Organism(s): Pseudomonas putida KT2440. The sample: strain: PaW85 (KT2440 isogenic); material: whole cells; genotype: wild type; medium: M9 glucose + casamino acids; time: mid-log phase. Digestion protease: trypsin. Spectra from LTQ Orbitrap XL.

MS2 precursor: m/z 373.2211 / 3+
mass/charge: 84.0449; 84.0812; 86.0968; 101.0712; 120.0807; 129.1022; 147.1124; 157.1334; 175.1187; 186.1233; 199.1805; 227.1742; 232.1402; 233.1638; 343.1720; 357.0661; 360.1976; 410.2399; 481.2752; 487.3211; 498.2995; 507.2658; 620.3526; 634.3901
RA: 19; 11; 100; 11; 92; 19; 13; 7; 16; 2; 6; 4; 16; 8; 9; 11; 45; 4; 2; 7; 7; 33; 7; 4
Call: GKLAQLFQGR (99%)
Elemental formula: C50H84N16O13 | Theoretical neutral mass: 1116.6404 Da | Precursor mass error: +1.0 ppm | Matched intensity: 82% | Bond coverage: 6 of 9 | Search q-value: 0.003 | Species: Pseudomonas putida
Marked peaks:
84.0449 Imm-Q-NH3
84.0812 Imm-K-NH3
86.0968 Imm-L/I
101.0712 Imm-Q
120.0807 Imm-F
175.1187 y1+
186.1233 b2+
232.1402 y2+
343.1720 y3-NH3+
360.1976 y3+
481.2752 b5-NH3+
498.2995 b5+
507.2658 y4+
620.3526 y5+